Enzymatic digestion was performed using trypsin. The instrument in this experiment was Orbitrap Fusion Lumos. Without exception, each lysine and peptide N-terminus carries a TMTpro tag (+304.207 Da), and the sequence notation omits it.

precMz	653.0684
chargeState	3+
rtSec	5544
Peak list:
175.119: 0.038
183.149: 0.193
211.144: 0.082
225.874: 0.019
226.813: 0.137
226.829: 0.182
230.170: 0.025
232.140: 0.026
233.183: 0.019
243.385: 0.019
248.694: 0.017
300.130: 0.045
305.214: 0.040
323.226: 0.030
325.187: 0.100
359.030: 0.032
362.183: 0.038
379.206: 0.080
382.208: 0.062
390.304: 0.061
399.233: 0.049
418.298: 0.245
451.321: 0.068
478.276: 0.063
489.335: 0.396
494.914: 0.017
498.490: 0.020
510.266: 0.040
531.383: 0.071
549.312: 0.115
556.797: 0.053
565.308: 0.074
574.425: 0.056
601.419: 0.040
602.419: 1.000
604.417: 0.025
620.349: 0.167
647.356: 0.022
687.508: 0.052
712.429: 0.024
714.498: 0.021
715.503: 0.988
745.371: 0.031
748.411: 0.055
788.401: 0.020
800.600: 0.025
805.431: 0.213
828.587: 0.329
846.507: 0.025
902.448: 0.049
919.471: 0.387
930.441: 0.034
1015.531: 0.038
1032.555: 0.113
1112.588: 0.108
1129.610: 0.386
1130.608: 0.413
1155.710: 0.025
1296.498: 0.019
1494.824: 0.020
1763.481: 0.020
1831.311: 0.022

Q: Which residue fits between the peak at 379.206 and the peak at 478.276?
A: Gap of 99.070 observed, consistent with residue mass 99.068 for valine (V).

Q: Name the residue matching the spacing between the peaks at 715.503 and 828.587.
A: Between the peaks lies a gap of 113.084, matching leucine or isoleucine (L/I), for which the residue mass is 113.084.

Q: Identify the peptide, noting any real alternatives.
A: IALLLPLNGQAAVFGR
Estimated confidence: firm

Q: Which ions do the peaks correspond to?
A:
| m/z | ion |
|---|---|
| 175.12 | y1 |
| 183.15 | int(LP-28) |
| 211.14 | int(LP) |
| 232.14 | y2 |
| 300.13 | int(NGQ) |
| 305.21 | cleaved tag |
| 325.19 | int(PLN) |
| 362.18 | y3-17 |
| 379.21 | y3 |
| 382.21 | int(PLNG) |
| 390.30 | a1 |
| 418.30 | b1 |
| 478.28 | y4 |
| 489.34 | b2 |
| 510.27 | int(PLNGQ) |
| 549.31 | y5 |
| 556.80 | y11-17^2 |
| 565.31 | y11^2 |
| 574.43 | a3 |
| 602.42 | b3 |
| 620.35 | y6 |
| 687.51 | a4 |
| 715.50 | b4 |
| 748.41 | y7 |
| 788.40 | y8-17 |
| 805.43 | y8 |
| 828.59 | b5 |
| 902.45 | y9-17 |
| 919.47 | y9 |
| 1015.53 | y10-17 |
| 1032.56 | y10 |
| 1112.59 | y11-17 |
| 1129.61 | y11 |
| 1130.61 | y11 13C |

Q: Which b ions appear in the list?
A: b1, b2, b3, b4 and b5.

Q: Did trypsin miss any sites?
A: Count: 0.

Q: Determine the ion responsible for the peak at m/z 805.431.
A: What appears at m/z 805.431 is y8, namely the last 8 residues (GQAAVFGR), charge 1+.

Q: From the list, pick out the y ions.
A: y1, y2, y3, y4, y5, y6, y7, y8, y9, y10 and y11.